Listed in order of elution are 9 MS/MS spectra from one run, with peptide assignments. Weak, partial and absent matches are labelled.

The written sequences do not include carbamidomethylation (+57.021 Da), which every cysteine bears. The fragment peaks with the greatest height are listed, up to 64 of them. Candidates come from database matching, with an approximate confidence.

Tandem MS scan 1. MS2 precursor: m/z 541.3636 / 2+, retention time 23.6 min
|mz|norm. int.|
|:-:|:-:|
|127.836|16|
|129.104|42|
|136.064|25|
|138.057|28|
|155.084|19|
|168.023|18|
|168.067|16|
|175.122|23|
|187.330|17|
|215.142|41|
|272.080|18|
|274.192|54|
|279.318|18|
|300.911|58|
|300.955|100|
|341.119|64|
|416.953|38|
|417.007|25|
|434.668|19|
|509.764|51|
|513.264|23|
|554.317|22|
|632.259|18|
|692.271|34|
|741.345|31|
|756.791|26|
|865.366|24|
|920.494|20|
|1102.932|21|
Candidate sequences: no reliable match
Measured neutral mass: 1080.713 Da

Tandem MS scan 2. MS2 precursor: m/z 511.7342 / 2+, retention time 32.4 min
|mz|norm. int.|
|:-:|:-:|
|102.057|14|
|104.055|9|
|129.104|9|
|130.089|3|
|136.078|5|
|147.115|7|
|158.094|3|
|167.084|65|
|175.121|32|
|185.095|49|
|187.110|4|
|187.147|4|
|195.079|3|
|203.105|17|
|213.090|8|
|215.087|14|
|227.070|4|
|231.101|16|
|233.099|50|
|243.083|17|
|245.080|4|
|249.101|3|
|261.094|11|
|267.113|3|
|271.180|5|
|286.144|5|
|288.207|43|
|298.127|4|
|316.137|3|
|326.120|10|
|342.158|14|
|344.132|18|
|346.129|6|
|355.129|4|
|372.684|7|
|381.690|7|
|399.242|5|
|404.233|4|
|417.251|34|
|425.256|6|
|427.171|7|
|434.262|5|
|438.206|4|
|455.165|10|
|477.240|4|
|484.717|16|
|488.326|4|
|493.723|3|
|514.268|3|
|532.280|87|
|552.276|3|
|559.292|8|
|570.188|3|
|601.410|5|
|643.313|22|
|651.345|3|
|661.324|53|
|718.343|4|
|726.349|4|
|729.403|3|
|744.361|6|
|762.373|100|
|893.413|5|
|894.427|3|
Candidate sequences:
1. EMTEDELR	secure
PTMs: none | Organism: Carnobacterium maltaromaticum | Measured neutral mass: 1021.454 Da
Marked peaks:
- 175.12: y1 +R
- 288.21: y2 +L
- 417.25: y3 +E
- 532.28: y4 +D
- 661.32: y5 +E
- 762.37: y6 +T
- 381.69: y6++
- 893.41: y7 +M
- 261.09: b2 +EM
- 158.09: y1-NH3
- 271.18: y2-NH3
- 399.24: y3-H2O
- 514.27: y4-H2O
- 643.31: y5-H2O
- 744.36: y6-H2O
- 372.68: y6-H2O++
- 438.21: y7-H2O++
- 243.08: b2-H2O
- 344.13: b3-H2O
- 102.06: a1
- 233.10: a2
- 203.11: internal TE-CO
- 213.09: internal TE-H2O
- 227.07: internal ED-H2O
- 231.10: internal TE
- 245.08: internal ED
- 346.13: internal TED
- 104.06: imm M

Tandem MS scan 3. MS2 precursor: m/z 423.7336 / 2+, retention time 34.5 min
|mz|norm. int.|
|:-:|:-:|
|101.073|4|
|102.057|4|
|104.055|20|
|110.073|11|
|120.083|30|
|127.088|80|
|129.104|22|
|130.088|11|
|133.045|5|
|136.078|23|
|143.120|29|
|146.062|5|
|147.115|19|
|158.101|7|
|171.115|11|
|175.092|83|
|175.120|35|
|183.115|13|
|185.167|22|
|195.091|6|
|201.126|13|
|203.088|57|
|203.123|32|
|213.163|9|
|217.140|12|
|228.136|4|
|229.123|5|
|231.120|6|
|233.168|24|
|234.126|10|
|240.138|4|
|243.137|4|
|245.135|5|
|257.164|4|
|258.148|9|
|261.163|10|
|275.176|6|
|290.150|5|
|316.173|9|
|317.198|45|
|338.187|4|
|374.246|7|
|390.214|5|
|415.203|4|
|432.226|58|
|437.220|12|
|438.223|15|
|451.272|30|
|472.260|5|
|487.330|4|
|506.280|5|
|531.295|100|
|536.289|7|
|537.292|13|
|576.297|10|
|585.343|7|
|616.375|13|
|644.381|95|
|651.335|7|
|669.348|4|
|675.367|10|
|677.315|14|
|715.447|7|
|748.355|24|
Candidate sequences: unidentified
Measured neutral mass: 845.453 Da

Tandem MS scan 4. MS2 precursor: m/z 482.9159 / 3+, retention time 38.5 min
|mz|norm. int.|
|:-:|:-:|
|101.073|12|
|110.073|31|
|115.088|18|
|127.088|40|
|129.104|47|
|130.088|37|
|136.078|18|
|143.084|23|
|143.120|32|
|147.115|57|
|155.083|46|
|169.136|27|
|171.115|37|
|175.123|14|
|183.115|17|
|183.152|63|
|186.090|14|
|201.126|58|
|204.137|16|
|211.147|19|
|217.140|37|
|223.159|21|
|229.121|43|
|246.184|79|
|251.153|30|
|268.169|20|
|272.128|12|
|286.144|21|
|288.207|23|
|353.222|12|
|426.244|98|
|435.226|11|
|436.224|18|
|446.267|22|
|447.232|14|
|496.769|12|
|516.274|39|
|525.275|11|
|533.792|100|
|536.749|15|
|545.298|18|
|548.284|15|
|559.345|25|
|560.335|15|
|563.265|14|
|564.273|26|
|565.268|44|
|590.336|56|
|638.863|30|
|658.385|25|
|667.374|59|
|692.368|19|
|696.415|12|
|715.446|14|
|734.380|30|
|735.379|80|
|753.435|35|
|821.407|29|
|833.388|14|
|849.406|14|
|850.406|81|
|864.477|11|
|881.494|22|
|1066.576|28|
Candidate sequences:
1. IMLQQAEDHSFK	outside chance
Measured neutral mass: 1445.726 Da
Marked peaks:
- 147.12: y1 +K
- 833.39: y7
- 130.09: y1-NH3
- 217.14: a2
- 110.07: imm H

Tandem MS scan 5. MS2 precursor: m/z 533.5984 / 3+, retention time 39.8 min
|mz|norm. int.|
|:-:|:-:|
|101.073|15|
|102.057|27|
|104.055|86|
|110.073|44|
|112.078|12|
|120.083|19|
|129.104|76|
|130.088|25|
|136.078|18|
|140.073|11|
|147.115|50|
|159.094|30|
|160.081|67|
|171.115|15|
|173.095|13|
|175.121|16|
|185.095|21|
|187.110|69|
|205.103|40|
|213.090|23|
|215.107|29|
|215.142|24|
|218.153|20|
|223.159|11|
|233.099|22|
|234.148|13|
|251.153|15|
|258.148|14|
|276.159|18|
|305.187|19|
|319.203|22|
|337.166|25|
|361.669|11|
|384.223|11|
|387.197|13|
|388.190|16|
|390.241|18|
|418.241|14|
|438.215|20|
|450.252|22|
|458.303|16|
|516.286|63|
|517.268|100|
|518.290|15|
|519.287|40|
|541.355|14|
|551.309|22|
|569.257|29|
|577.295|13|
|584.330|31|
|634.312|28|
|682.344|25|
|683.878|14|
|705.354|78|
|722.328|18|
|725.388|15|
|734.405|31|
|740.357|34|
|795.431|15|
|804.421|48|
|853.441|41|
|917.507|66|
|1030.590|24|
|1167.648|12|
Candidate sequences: no peptide assigned
Measured neutral mass: 1597.773 Da

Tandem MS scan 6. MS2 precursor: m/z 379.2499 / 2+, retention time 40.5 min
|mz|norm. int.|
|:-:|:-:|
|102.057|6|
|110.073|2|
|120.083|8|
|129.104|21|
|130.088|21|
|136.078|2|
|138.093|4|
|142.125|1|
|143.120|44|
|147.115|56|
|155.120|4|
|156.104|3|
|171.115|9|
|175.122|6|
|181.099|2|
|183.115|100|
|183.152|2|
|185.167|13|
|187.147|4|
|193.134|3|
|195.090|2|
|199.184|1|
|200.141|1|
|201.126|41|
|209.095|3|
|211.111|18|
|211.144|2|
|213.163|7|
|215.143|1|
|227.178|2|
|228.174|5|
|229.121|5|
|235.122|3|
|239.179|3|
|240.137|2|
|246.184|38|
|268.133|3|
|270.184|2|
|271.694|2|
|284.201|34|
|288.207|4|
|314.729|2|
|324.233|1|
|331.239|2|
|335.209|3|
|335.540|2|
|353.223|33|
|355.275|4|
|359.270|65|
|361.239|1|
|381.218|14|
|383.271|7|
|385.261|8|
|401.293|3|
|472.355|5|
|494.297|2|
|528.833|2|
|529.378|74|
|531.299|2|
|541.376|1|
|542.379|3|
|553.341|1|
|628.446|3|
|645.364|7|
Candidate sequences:
1. EVGILVK	secure
PTMs: none | Organism: Carnobacterium maltaromaticum | Measured neutral mass: 756.485 Da
Marked peaks:
- 147.12: y1 +K
- 246.18: y2 +V
- 359.27: y3 +L
- 472.36: y4 +I
- 529.38: y5 +G
- 628.45: y6 +V
- 314.73: y6++
- 229.12: b2 +EV
- 129.10: y1-H2O
- 130.09: y1-NH3
- 228.17: y2-H2O
- 211.11: b2-H2O
- 268.13: b3-H2O
- 381.22: b4-H2O
- 102.06: a1
- 201.13: a2
- 143.12: internal GI-CO
- 171.12: internal GI
- 185.17: internal LV-CO
- 199.18: internal IL-CO
- 213.16: internal LV
- 227.18: internal IL
- 270.18: internal VGI
- 284.20: internal GIL
- 383.27: internal VGIL

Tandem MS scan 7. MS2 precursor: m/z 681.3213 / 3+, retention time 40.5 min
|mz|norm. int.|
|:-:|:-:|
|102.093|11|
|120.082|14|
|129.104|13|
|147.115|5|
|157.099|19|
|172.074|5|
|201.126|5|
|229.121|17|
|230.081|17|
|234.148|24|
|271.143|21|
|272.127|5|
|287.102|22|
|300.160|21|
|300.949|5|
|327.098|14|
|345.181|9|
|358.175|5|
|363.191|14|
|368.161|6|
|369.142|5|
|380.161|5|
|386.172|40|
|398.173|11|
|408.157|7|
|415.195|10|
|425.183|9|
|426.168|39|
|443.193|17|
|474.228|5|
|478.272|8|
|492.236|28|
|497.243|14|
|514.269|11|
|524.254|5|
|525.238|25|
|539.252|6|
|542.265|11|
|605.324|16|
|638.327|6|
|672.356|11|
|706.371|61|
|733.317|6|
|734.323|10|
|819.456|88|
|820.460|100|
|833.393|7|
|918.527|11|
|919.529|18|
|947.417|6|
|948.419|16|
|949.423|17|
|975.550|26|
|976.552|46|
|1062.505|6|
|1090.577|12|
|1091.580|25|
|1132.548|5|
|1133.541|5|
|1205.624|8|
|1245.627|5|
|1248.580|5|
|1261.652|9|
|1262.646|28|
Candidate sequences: unassigned
Measured neutral mass: 2040.942 Da

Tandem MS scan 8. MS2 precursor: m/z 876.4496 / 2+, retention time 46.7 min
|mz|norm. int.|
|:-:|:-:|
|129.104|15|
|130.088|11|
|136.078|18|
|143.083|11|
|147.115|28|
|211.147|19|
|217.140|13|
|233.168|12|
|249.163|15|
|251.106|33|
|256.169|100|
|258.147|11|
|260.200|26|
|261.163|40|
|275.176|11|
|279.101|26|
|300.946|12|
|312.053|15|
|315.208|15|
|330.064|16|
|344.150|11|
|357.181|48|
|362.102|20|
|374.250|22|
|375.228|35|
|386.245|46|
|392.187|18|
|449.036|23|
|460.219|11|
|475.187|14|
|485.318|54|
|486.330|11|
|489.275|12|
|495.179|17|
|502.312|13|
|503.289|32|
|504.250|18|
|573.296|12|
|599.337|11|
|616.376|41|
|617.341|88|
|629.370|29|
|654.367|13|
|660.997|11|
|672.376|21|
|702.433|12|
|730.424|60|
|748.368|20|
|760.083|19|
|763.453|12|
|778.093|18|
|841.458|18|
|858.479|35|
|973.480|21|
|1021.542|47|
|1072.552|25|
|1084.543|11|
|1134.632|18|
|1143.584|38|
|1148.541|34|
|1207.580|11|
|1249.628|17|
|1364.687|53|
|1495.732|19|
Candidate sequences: unknown
Measured neutral mass: 1750.885 Da

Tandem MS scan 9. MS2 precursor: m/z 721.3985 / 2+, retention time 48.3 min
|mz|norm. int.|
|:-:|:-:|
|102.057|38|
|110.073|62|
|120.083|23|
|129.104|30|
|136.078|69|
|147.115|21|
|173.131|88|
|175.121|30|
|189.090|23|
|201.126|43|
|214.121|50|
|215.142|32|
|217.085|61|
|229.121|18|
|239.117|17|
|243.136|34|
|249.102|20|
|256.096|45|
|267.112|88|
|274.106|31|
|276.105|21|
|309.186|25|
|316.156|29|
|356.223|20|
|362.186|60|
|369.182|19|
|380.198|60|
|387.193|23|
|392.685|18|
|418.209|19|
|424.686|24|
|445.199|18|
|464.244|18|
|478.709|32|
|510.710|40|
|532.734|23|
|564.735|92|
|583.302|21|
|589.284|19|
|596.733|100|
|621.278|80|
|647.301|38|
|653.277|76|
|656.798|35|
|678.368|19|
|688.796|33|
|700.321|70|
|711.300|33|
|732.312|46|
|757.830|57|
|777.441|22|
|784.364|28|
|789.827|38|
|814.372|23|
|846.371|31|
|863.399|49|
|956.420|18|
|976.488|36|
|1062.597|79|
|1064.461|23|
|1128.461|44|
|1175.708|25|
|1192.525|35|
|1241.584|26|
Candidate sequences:
1. HEIPFQLISTEK	favoured
Measured neutral mass: 1440.782 Da
Marked peaks:
- 147.12: y1 +K
- 464.24: y4 +STE
- 1062.60: y9
- 267.11: b2 +HE
- 380.20: b3 +I
- 129.10: y1-H2O
- 249.10: b2-H2O
- 362.19: b3-H2O
- 239.12: a2
- 102.06: imm E
- 110.07: imm H
- 120.08: imm F
Further peaks fit a co-eluting peptide: SIDADYVM[Oxidation]VTVGR/2 at m/z 721.36, with y1 175.12, b2 201.13, b3 316.16, b4 387.19, y6 678.37, y7 777.44

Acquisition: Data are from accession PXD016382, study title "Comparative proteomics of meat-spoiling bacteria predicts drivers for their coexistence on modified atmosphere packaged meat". Conditions of this sample: material: bacterial cells; medium: meat simulation medium; time: exponential growth phase. Digested with trypsin. Mass spectrometer: Q Exactive HF-X. Fragmentation method: HCD.